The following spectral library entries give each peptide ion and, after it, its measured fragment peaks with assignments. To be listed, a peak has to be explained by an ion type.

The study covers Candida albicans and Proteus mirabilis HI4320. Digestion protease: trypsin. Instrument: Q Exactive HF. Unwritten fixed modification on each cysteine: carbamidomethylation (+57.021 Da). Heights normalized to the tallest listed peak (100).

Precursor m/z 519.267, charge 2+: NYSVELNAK
129.103 30 y1-H2O+
130.087 13 y1-NH3+
136.076 100 imm Y
147.113 20 y1+
158.092 7 int NA-CO
159.113 24 int SV-CO
186.087 4 int NA
187.108 18 int SV
200.139 4 y2-H2O+
201.124 6 y2-NH3+
215.139 7 int EL-CO
218.150 16 y2+
225.123 5 int EL-H2O
228.135 6 int LN
229.118 5 int VE
243.133 4 int EL
250.119 60 a2+
261.088 15 b2-NH3+
278.113 10 b2+
298.141 4 int SVE-H2O
315.167 15 y3-NH3+
316.148 18 int SVE
332.194 21 y3+
339.166 10 int ELN-H2O
347.136 6 b3-H2O+
357.176 7 int ELN
428.254 4 y4-NH3+
429.237 3 int SVEL
445.278 23 y4+
556.312 7 y5-H2O+
574.319 17 y5+
673.389 12 y6+
760.420 26 y7+
Estimated probability: 99%

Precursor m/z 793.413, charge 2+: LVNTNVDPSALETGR
175.119 8 y1+
185.093 2 int PS
185.165 24 a2+
186.124 3 int VN-CO
188.103 5 int NT-CO
198.088 6 int NT-H2O
213.160 13 b2+
214.119 4 int VN
216.098 20 int NT
232.140 3 y2+
254.150 6 int SAL-H2O
256.130 2 int PSA
272.162 2 int SAL
297.158 2 int VNT-H2O
312.130 4 int NTN-H2O
315.167 3 int VNT
327.202 7 b3+
330.141 6 int NTN
333.188 10 y3+
410.241 3 b4-H2O+
428.252 2 b4+
429.211 4 int VNTN
462.233 5 y4+
524.284 2 b5-H2O+
525.270 3 b5-NH3+
542.293 2 b5+
575.314 5 y5+
646.352 4 y6+
733.382 4 y7+
812.422 4 y8-H2O+
813.415 4 y8-NH3+
830.437 100 y8+
927.448 2 y9-H2O+
945.465 20 y9+
1044.532 8 y10+
1158.575 6 y11+
1259.630 4 y12+
1373.656 3 y13+
Estimated probability: 99%